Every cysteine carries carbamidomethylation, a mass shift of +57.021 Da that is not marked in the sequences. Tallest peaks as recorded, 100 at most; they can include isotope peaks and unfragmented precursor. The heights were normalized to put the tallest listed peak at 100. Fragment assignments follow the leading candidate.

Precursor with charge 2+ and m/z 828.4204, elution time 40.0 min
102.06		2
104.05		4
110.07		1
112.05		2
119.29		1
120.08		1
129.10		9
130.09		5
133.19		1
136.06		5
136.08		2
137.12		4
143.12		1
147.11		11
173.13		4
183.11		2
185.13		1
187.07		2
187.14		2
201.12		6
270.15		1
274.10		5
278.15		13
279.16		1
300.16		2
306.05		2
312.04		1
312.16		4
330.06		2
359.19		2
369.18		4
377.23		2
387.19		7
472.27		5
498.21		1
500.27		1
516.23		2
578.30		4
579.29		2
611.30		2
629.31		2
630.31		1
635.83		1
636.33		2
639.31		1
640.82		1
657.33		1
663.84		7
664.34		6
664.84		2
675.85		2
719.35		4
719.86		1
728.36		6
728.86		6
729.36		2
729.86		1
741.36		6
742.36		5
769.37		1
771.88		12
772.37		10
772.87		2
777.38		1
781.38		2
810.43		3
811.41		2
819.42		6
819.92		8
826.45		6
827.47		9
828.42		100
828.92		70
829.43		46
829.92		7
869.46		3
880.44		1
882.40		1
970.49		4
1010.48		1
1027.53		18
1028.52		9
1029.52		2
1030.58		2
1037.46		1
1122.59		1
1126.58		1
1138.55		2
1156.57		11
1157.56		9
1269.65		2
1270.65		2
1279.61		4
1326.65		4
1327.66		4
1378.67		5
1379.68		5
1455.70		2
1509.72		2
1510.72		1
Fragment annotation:
m/z 147.11: y(1)
m/z 278.15: y(2)
m/z 377.23: y(3)
m/z 578.30: y(5)
m/z 741.36: y(6)
m/z 869.46: y(7)
m/z 970.49: y(8)
m/z 1027.53: y(9)
m/z 1156.57: y(10)
m/z 1269.65: y(11)
m/z 1326.65: y(12)
m/z 663.84: y(12)^2
m/z 1455.70: y(13)
m/z 728.36: y(13)^2
m/z 771.88: y(14)^2
m/z 201.12: b(2)
m/z 387.19: b(4)
m/z 500.27: b(5)
m/z 629.31: b(6)
m/z 1279.61: b(12)
m/z 1378.67: b(13)
m/z 1509.72: b(14)
m/z 129.10: y(1)-H2O
m/z 130.09: y(1)-NH3
m/z 1138.55: y(10)-H2O
m/z 719.35: y(13)-H2O^2
m/z 183.11: b(2)-H2O
m/z 312.16: b(3)-H2O
m/z 369.18: b(4)-H2O
m/z 611.30: b(6)-H2O
m/z 769.37: b(8)-H2O
m/z 173.13: a(2)
m/z 359.19: a(4)
m/z 472.27: a(5)
m/z 819.42: precursor-H2O^2
m/z 819.92: precursor-NH3^2
m/z 828.42: precursor^2
m/z 187.07: int. EG
m/z 274.10: int. SEG
m/z 300.16: int. EGL
m/z 102.06: E immonium
m/z 104.05: M immonium
m/z 136.08: Y immonium
m/z 279.16: y(2) iso1
m/z 664.34: y(12)^2 iso1
m/z 664.84: y(12)^2 iso2
m/z 719.86: y(13)-H2O^2 iso1
m/z 728.86: y(13)^2 iso1
m/z 729.36: y(13)^2 iso2
m/z 742.36: y(6) iso1
m/z 772.37: y(14)^2 iso1
m/z 772.87: y(14)^2 iso2
m/z 828.92: precursor^2 iso1
m/z 829.43: precursor^2 iso2
m/z 829.92: precursor^2 iso3
m/z 1157.56: y(10) iso1
m/z 1270.65: y(11) iso1
m/z 1327.66: y(12) iso1
m/z 1379.68: b(13) iso1
m/z 1510.72: b(14) iso1
ID: LSEGLEGTKYSNVMK (very strong)
Modifications: none; Intensity explained: 85%; Cleavages seen: 13 of 14; Protein: Nondiscriminating glutamyl-tRNA synthetase EARS2, mitochondrial (EARS2, Q5JPH6); Species: Homo sapiens

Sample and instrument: The biological material was derived from Homo sapiens. Conditions of this sample: extract: whole proteome; method: triplex SILAC (light/medium/heavy), basic reversed-phase fractionation, Q Exactive; silac mix: light DMSO, medium lenalidomide 1 uM, heavy lenalidomide 10 uM; fraction: 01. Proteolytic enzyme: trypsin. Fragmented by HCD.